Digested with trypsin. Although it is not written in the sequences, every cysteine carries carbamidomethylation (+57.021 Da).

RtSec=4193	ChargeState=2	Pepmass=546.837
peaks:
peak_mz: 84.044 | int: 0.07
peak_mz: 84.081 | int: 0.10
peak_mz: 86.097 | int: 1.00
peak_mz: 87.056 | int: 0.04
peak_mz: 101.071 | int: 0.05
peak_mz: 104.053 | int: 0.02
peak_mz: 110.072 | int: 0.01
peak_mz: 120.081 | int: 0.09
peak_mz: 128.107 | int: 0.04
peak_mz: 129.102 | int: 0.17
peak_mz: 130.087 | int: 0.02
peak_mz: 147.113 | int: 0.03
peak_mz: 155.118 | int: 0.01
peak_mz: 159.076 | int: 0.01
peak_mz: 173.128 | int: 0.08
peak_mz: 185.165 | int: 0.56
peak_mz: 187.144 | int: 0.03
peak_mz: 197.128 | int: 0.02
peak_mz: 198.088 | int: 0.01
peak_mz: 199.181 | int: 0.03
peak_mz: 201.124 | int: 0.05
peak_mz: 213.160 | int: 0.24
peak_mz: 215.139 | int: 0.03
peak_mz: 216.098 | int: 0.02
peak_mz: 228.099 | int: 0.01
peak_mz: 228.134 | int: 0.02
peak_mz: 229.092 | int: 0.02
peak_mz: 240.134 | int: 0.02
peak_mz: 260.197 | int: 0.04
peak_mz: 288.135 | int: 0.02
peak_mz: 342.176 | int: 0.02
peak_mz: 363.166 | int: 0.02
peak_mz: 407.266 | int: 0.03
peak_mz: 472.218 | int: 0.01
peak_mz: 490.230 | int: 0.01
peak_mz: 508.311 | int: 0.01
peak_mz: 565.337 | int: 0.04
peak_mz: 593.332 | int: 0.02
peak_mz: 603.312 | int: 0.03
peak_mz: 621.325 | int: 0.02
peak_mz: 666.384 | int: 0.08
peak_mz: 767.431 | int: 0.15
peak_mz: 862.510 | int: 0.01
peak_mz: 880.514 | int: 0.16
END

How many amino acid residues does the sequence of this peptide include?
10 residues long.

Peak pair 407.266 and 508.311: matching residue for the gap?
Between the peaks lies a gap of 101.045, matching threonine (T), for which the residue mass is 101.048.

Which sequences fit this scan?
VIITTGTFLK (99%)

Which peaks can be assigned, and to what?
86.097 [immonium L/I], 185.165 [a2], 213.160 [b2], 129.102 [y1-H2O], 880.514 [y8], 767.431 [y7], 84.081 [immonium K-NH3], 120.081 [immonium F], 666.384 [y6], 565.337 [y5], 260.197 [y2], 147.113 [y1], 215.139 [internal-IT], 187.144 [internal-IT-CO], 407.266 [y3], 197.128 [internal-IT-H2O], 130.087 [y1-NH3], 862.510 [y8-H2O], 159.076 [internal-TG], 508.311 [y4]

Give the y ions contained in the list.
y1, y2, y3, y4, y5, y6, y7 and y8.

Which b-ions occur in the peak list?
b2.